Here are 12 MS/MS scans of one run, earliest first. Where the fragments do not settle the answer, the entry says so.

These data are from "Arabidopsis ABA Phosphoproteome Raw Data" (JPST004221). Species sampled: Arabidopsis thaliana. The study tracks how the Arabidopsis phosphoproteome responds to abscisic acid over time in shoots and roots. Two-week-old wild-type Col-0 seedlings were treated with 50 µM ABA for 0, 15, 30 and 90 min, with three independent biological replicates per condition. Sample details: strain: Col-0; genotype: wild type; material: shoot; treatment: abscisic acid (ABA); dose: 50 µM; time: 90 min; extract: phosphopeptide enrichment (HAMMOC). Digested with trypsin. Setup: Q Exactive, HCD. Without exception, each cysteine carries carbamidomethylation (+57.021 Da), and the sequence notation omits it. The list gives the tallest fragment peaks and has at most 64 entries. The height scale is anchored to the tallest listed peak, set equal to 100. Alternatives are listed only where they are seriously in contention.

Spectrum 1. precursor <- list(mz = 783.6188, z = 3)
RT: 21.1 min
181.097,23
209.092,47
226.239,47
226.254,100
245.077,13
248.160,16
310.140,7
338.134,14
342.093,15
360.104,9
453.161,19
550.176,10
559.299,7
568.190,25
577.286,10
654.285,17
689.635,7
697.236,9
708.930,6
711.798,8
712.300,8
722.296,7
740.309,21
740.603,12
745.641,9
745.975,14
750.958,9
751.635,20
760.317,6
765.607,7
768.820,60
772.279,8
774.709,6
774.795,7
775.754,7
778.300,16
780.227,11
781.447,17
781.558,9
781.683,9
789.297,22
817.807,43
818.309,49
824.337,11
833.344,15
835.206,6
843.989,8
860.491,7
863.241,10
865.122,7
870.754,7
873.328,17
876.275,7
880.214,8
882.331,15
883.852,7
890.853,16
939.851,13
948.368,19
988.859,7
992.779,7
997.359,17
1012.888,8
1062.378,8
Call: EPEDDEGGDDSDSES(ph)KAEETK - unlikely; else EPEDDEGGDDS(ph)DSESKAEETK - unlikely; else EPEDDEGGDDSDS(ph)ESKAEETK - unlikely
Ions assigned (top candidate): 209.09 b2-H2O; 245.08 int(ED); 248.16 y2; 338.13 b3-H2O; 342.09 int(EDD-H2O); 360.10 int(EDD); 453.16 b4-H2O; 568.19 b5-H2O; 577.29 y5; 654.29 y12-H3PO4^2; 697.24 b6-H2O; 711.80 y13-H3PO4^2; 712.30 y13-H3PO4^2 M+1; 740.31 y14-H3PO4^2; 740.60 y20^3; 750.96 prec-H3PO4^3; 768.82 y15-H3PO4^2; 789.30 y14^2; 817.81 y15^2; 818.31 y15^2 M+1; 833.34 y16-H3PO4^2; 873.33 b17-H3PO4^2; 882.33 y16^2; 890.85 y17-H3PO4^2; 939.85 y17^2; 948.37 y18-H3PO4^2; 988.86 y18-NH3^2; 997.36 y18^2; 1012.89 y19-H3PO4^2

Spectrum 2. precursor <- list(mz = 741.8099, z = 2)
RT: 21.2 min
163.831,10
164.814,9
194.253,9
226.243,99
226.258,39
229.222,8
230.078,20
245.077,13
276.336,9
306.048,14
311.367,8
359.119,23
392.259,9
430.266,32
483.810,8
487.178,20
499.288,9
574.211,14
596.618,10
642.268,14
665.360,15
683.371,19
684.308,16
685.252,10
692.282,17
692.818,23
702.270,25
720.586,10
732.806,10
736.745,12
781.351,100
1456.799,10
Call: GGDEQSQPSS(ph)PSVK - probable
Specificity: one end was not made by the enzyme; Order not fixed by the main ion series: G1-D3, P8-S10, P11-K14
Ions assigned: 230.08 b3; 245.08 int(DE); 359.12 b4; 430.27 y4; 487.18 b5; 499.29 y5-H3PO4; 574.21 b6; 683.37 y7-H3PO4; 692.82 prec-H3PO4^2; 702.27 b7; 732.81 prec-H2O^2; 781.35 y7

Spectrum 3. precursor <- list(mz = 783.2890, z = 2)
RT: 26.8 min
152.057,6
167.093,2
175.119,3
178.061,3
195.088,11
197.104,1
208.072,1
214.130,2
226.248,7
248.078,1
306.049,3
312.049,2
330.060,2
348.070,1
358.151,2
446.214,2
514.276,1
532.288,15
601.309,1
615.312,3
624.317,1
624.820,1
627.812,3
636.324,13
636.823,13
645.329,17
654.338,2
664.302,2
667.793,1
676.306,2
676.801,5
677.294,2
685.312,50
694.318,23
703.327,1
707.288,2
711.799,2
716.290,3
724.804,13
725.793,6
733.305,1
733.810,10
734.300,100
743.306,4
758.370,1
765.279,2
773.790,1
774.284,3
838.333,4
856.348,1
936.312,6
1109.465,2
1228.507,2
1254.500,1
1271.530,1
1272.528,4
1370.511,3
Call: GRS(ph)YS(ph)RS(ph)PPYR - likely; else GRS(ph)Y(ph)SRS(ph)PPYR - unlikely
Ions assigned (top candidate): 175.12 y1; 197.10 b2-NH3; 214.13 b2; 446.21 b4-H3PO4; 514.28 y4-H2O; 532.29 y4; 601.31 y5-H3PO4; 734.30 prec-H3PO4^2; 774.28 prec-H2O^2; 936.31 b7-H3PO4

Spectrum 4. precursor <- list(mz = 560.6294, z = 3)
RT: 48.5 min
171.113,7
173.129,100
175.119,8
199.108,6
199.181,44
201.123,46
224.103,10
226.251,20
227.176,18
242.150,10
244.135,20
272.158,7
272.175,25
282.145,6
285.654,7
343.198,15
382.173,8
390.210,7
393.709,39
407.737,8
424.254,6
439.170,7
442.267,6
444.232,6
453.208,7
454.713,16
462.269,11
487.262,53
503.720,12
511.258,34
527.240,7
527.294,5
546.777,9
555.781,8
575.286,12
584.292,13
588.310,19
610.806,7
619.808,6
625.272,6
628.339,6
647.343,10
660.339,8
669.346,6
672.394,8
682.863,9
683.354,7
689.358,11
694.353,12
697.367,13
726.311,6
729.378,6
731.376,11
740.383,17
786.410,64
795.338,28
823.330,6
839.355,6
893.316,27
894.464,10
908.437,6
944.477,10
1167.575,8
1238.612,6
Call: TVAAVAGS(-h2o)PGTPTTPGSAR - probable
Order not fixed by the main ion series: T1-V2, S8-P9, G16-A18
Ions assigned: 171.11 int(VA); 173.13 a2; 175.12 y1; 199.11 int(TP); 201.12 b2; 224.10 int(GS(-h2o)P); 242.15 int(VAA); 244.14 y5^2; 272.16 b3; 285.65 y6-H2O^2; 343.20 b4; 390.21 y4; 393.71 y8^2; 424.25 b5-H2O; 442.27 b5; 444.23 y9^2; 487.26 y5; 546.78 y12-H2O^2; 555.78 y12^2; 575.29 y13-H2O^2; 584.29 y13^2; 588.31 y6; 610.81 y14-H2O^2; 619.81 y14^2; 660.34 y15-H2O^2; 669.35 y15^2; 689.36 y7; 731.38 y17-H2O^2; 740.38 y17^2; 786.41 y8; 894.46 b11; 944.48 y10; 1167.58 y13; 1238.61 y14

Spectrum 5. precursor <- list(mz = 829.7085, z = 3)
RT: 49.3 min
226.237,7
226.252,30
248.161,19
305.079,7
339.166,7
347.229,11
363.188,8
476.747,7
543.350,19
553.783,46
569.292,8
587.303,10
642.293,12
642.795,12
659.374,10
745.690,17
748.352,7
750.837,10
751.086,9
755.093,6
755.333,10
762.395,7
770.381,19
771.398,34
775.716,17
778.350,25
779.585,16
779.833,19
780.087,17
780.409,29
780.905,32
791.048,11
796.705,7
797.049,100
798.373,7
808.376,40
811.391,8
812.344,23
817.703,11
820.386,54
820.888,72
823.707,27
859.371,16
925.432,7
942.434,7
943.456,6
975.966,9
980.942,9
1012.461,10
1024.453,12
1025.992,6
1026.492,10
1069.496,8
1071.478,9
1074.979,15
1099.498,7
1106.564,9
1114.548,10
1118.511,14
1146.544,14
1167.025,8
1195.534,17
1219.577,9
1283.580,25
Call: PGPSTSSRPGLS(ph)PSSSIGSM(ox)ASSEK - confident
Order not fixed by the main ion series: P3-S4, S7-R8, P9-S12, P13-S14, S19-S22, S23-K25
Ions assigned: 339.17 b4; 363.19 y3; 553.78 b12-H3PO4^2; 642.29 y13^2; 642.80 y13^2 M+1; 748.35 y8-CH4SO; 755.33 y7; 770.38 b8; 778.35 y23^3; 797.05 prec-H3PO4^3; 808.38 prec-CH4SO^3; 812.34 y8; 823.71 prec-H2O^3; 859.37 y17^2; 925.43 y9; 980.94 y19^2; 1012.46 y10; 1024.45 y20^2; 1025.99 y21-H3PO4^2; 1026.49 y21-H3PO4^2 M+1; 1069.50 y22-H3PO4^2; 1074.98 y21^2; 1099.50 y11; 1106.56 b12-H3PO4; 1146.54 y24-H3PO4^2; 1167.03 y23^2; 1195.53 y24^2; 1219.58 y13-CH4SO; 1283.58 y13

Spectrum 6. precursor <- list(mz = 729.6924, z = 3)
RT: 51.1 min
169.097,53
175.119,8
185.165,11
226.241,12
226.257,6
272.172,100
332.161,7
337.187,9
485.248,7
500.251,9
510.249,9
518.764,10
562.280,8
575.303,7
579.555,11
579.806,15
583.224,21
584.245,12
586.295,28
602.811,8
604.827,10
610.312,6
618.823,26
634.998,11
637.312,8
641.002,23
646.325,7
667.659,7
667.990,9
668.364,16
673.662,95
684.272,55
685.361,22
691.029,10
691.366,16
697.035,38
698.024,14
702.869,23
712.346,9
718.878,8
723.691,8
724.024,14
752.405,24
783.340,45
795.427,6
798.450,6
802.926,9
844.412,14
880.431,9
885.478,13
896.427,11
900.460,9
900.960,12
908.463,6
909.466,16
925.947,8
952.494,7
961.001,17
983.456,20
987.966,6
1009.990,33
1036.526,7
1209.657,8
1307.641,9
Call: PAPAYHDKPVQSLVTGSS(ph)PR - probable
Order not fixed by the main ion series: P1-A2, P3-A4, D7-K8, P9-Q11, G16-S18
Ions assigned: 169.10 b2; 175.12 y1; 272.17 y2; 332.16 int(PAY); 337.19 b4; 485.25 y5-H3PO4; 500.25 b5; 583.22 y5; 584.25 int(PAYHD); 586.30 y6-H3PO4; 602.81 b11^2; 637.31 b6; 646.33 b12^2; 673.66 y18^3; 684.27 y6; 685.36 y7-H3PO4; 697.04 prec-H3PO4^3; 702.87 b13^2; 712.35 int(PAYHDK); 723.69 prec-H2O^3; 724.02 prec-H2O^3 M+1; 752.41 b14^2; 783.34 y7; 795.43 y15-H3PO4^2; 798.45 y8-H3PO4; 802.93 b15^2; 844.41 y15^2; 880.43 b8; 885.48 y9-H3PO4; 896.43 y8; 909.47 b18-H3PO4^2; 925.95 y16^2; 961.00 y18-H3PO4^2; 983.46 y9; 1009.99 y18^2; 1209.66 y12-H3PO4; 1307.64 y12

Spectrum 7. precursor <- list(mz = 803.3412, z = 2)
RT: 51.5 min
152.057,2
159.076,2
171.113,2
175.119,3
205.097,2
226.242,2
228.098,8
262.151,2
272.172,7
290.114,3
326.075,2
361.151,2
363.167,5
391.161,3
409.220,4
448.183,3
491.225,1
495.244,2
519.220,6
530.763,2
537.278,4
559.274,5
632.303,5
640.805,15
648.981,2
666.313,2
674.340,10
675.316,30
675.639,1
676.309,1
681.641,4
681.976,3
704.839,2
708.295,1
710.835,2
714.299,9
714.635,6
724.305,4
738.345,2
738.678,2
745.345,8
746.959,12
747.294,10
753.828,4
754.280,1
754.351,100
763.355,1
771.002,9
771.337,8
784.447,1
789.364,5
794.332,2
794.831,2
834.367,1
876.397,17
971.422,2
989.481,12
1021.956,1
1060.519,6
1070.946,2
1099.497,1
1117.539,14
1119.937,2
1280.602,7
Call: SAS(ph)YGALSDHQFSR - confident
Order not fixed by the main ion series: S1-A2
Ions assigned: 159.08 b2; 175.12 y1; 228.10 b3-H3PO4; 262.15 y2; 326.08 b3; 363.17 int(QFS); 391.16 b4-H3PO4; 409.22 y3; 448.18 b5-H3PO4; 495.24 y8^2; 519.22 b6-H3PO4; 530.76 y9^2; 537.28 y4; 559.27 y10^2; 632.30 b7-H3PO4; 640.81 y11^2; 674.34 y5; 675.32 y12-H3PO4^2; 710.84 y13-H3PO4^2; 724.31 y12^2; 754.35 prec-H3PO4^2; 789.36 y6; 794.33 prec-H2O^2; 794.83 prec-NH3^2; 834.37 b9-H3PO4; 876.40 y7; 971.42 b10-H3PO4; 989.48 y8; 1060.52 y9; 1117.54 y10; 1280.60 y11

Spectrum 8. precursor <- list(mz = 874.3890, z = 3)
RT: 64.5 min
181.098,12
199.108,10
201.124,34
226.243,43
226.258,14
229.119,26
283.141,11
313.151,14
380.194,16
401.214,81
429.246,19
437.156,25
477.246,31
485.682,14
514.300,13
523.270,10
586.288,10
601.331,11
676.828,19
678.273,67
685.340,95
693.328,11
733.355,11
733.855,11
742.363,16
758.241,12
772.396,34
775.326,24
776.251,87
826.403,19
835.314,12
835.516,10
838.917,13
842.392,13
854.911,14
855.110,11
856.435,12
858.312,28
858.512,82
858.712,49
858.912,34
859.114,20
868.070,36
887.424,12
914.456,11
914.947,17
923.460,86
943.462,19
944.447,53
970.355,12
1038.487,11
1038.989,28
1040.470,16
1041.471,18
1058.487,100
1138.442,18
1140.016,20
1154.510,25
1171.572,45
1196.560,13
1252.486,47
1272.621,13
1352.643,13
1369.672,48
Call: S(ph)DKSDYPPPANPTLNGN(deam)GNSLPER - probable
Order not fixed by the main ion series: S1-Y6, P9-A10, G18-N19, P22-R24
Ions assigned: 181.10 int(PT-H2O); 199.11 int(PT); 201.12 int(SL); 283.14 int(PAN); 313.15 b3-H3PO4; 380.19 int(PPAN); 401.21 y3; 437.16 b7^2; 477.25 int(PPPAN); 485.68 b8^2; 514.30 y4; 586.29 y11^2; 601.33 y5; 676.83 y13-NH3^2; 678.27 b6-H3PO4; 685.34 y13^2; 733.36 b14-H3PO4^2; 733.86 y14-NH3^2; 742.36 y14^2; 758.24 b6-H2O; 772.40 y7; 775.33 b7-H3PO4; 776.25 b6; 826.40 y16^2; 887.42 y8; 914.46 y18-H2O^2; 914.95 y18-NH3^2; 923.46 y18^2; 944.45 y9; 970.36 b8; 1040.47 b10-H3PO4; 1041.47 b10-H3PO4 M+1; 1058.49 y10; 1138.44 b10; 1154.51 b11-H3PO4; 1171.57 y11; 1252.49 b11; 1272.62 y12; 1352.64 y13-NH3; 1369.67 y13

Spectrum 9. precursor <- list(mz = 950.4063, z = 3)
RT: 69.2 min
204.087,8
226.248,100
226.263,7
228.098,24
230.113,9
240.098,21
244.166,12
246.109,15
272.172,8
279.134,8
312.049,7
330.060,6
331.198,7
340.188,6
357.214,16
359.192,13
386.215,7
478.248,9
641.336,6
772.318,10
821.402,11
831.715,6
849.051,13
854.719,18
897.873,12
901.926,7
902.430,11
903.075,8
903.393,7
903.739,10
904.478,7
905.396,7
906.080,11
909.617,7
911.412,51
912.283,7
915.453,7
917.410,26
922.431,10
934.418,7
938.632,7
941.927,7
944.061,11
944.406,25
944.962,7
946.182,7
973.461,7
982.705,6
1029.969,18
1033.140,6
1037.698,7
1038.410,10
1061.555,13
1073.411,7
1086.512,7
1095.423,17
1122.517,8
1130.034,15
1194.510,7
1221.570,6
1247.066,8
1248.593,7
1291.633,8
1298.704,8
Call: S(ph)TSSM(ox)SINTHYHDTESAAEAATELAK via the M+1 peak - likely; else STS(ph)SM(ox)SINTHYHDTESAAEAATELAK via the M+1 peak - unlikely
Ions assigned (top candidate): 831.72 y23^3; 917.41 prec-H3PO4^3; 922.43 y17^2; 944.06 prec-H2O^3; 944.41 prec-NH3^3; 1029.97 y19^2; 1061.56 y11; 1073.41 b19^2; 1086.51 y20^2; 1130.03 y21^2; 1247.07 y23^2; 1291.63 y13

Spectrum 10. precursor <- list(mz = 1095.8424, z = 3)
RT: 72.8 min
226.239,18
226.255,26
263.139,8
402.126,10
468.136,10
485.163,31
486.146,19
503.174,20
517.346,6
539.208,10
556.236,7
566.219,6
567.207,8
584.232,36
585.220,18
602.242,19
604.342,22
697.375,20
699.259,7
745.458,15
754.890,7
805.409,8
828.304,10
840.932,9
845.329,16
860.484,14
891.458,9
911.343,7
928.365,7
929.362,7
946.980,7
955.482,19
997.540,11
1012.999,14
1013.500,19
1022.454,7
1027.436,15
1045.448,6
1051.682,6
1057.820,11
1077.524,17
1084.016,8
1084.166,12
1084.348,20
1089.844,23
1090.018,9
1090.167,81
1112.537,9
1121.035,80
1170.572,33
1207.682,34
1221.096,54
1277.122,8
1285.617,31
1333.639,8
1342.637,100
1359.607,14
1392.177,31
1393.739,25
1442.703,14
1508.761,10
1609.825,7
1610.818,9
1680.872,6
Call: N(deam)GDNTVNETVSEDQTATDGEPLHDVETIKR - confident
Order not fixed by the main ion series: N1-N4, G19-E20, P21-L22, V25-E26, T27-R30
Ions assigned: 402.13 b4; 485.16 b5-H2O; 486.15 b5-NH3; 503.17 b5; 517.35 y4; 584.23 b6-H2O; 585.22 b6-NH3; 602.24 b6; 604.34 y10^2; 697.38 y12^2; 699.26 b7-NH3; 745.46 y6; 754.89 y13^2; 805.41 y14^2; 828.30 b8-NH3; 840.93 y15^2; 845.33 b8; 860.48 y7; 891.46 y16^2; 928.37 b9-H2O; 929.36 b9-H2O M+1; 946.98 y17-NH3^2; 955.48 y17^2; 997.54 y8; 1013.00 y18^2; 1013.50 y18^2 M+1; 1027.44 b10-H2O; 1045.45 b10; 1077.52 y19^2; 1089.84 prec-H2O^3; 1090.17 prec-NH3^3; 1121.04 y20^2; 1170.57 y21^2; 1207.68 y10; 1221.10 y22^2; 1285.62 y23^2; 1333.64 y24-H2O^2; 1342.64 y24^2; 1392.18 y25^2; 1393.74 y12; 1442.70 y26^2; 1508.76 y13; 1609.83 y14; 1610.82 y14 M+1; 1680.87 y15

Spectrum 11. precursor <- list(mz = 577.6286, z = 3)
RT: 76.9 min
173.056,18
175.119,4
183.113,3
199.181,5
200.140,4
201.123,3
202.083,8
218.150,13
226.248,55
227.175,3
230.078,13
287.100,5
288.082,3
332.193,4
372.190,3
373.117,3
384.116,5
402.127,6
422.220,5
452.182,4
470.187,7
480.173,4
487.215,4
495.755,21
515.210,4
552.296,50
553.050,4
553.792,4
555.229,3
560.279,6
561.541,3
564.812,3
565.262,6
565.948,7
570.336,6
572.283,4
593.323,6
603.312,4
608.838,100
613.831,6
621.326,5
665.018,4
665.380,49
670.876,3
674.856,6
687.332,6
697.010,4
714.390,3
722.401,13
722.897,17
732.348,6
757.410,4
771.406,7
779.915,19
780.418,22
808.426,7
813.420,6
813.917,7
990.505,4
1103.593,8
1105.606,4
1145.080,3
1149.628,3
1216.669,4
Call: DGNN(deam)ILLFRPEENAK - possible; else DGN(deam)NILLFRPEENAK - possible
Ions assigned (top candidate): 173.06 b2; 199.18 int(IL-CO); 200.14 y2-H2O; 201.12 y2-NH3; 202.08 int(NN(deam)-CO); 218.15 y2; 227.18 int(IL); 230.08 int(NN(deam)); 287.10 b3; 332.19 y3; 384.12 b4-H2O; 402.13 b4; 422.22 y7^2; 470.19 int(PEEN); 487.22 a5; 495.76 y8^2; 515.21 b5; 552.30 y9^2; 608.84 y10^2; 665.38 y11^2; 687.33 y6; 722.90 y12^2; 771.41 y13-NH3^2; 779.92 y13^2; 780.42 y13^2 M+1; 808.43 y14^2; 990.51 y8; 1103.59 y9; 1216.67 y10

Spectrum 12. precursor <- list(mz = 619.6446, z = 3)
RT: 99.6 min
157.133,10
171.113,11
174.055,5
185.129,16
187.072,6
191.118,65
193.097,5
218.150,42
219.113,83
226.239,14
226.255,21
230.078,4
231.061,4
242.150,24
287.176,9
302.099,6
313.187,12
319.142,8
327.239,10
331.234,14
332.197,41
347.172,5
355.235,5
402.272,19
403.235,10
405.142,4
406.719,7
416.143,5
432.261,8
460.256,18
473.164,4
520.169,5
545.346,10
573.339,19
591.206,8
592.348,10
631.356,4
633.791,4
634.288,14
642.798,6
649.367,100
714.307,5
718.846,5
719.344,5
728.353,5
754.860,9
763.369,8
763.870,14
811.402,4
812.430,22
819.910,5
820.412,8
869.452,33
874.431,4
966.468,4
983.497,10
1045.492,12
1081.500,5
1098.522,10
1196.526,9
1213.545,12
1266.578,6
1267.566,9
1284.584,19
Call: AFIAGIADDNGYGW(kyn)AIAK - probable
Order not fixed by the main ion series: A1-F2, A17-K18
Ions assigned: 157.13 int(IA-CO); 171.11 int(GI); 185.13 int(IA); 187.07 int(AD); 191.12 a2; 218.15 y2; 219.11 b2; 230.08 int(DN); 231.06 int(DD); 242.15 int(IAG); 302.10 int(ADD); 313.19 int(AGIA); 319.14 int(GW(kyn)A); 331.23 y3; 332.20 b3; 355.24 int(IAGI); 402.27 y4; 403.24 b4; 406.72 y7^2; 416.14 int(ADDN); 432.26 a5; 460.26 b5; 545.35 a6; 573.34 b6; 592.35 y5; 633.79 y12-H2O^2; 634.29 y12-NH3^2; 642.80 y12^2; 649.37 y6; 718.85 y14-H2O^2; 719.34 y14-H2O^2 M+1; 754.86 y15-NH3^2; 763.37 y15^2; 763.87 y15^2 M+1; 811.40 y16-NH3^2; 812.43 y7; 819.91 y16^2; 820.41 y16^2 M+1; 869.45 y8; 874.43 b9; 966.47 y9-NH3; 983.50 y9; 1045.49 b11; 1081.50 y10-NH3; 1098.52 y10; 1196.53 y11-NH3; 1213.55 y11; 1266.58 y12-H2O; 1267.57 y12-NH3; 1284.58 y12